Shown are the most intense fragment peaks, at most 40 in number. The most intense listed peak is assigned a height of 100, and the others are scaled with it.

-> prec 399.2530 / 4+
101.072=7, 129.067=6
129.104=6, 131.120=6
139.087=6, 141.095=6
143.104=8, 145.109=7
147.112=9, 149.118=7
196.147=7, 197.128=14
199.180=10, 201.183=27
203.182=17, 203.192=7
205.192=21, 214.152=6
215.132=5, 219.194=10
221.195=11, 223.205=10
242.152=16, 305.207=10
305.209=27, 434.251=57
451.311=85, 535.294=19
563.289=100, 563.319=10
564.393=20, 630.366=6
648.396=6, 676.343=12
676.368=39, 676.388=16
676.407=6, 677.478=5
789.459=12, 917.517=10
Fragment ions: 451.311: y1; 564.393: y2; 677.478: y3; 434.251: b1; 563.289: b2; 676.388: b3; 789.459: b4; 917.517: b5; 535.294: a2; 305.209: intact tag
Peptide: [+304.2054]-EEILQILK[+304.2054]
Posterior probability: 99%
Mods: an iTRAQ 8-plex tag on the N-terminus and an iTRAQ 8-plex tag on K8
Error: -8.4 ppm
Bond coverage: 7 of 7
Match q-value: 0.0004
Source protein: Microsomal triglyceride transfer protein large subunit (MTTP, A0ABI7ZNJ9)
Protein's organism: Felis catus
Residues whose order the peaks leave open: none

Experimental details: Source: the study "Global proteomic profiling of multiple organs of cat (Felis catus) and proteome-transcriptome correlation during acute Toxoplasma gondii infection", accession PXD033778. The biological material was derived from Felis catus. The sample: time: 7 days post-infection. The protein sample was treated with trypsin for digestion. MS/MS acquired on TripleTOF 5600.